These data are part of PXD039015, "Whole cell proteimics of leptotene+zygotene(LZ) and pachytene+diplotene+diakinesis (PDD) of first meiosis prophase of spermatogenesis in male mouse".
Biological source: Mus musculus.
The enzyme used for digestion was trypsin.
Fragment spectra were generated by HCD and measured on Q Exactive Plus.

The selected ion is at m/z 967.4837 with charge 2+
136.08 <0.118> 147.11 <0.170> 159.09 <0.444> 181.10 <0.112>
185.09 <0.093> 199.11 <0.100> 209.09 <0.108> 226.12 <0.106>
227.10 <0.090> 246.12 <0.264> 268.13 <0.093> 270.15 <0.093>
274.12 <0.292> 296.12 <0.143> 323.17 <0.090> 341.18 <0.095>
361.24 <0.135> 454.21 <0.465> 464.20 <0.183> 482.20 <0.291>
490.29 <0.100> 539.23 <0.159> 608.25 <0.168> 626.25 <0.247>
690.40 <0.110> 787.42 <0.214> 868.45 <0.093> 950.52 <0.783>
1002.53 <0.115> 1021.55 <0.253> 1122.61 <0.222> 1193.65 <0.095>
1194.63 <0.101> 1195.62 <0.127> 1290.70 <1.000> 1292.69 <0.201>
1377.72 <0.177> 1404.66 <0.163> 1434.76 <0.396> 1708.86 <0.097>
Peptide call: EPSWGSPATAPYSLETLK
Match probability: 0.99
Could also be: none
Molecular formula: C88H132N20O29
Theoretical neutral mass: 1932.9469 Da
Share of listed intensity explained: 72%
Organism: Mus musculus
Order not fixed by the main ion series: E1-P2, S3-W4, P11-Y12, S13-L14, T16-L17
Peak identities:
147.11,y1
361.24,y3
490.29,y4
690.40,y6
950.52,y8
1021.55,y9
1122.61,y10
1193.65,y11
1290.70,y12
1377.72,y13
1434.76,y14
227.10,b2
209.09,b2-H2O
296.12,b3-H2O
482.20,b4-H2O
539.23,b5-H2O
626.25,b6-H2O
199.11,a2
185.09,internal PS
246.12,internal SW-CO
270.15,internal PAT
274.12,internal SW
341.18,internal PATA
136.08,immonium Y
159.09,immonium W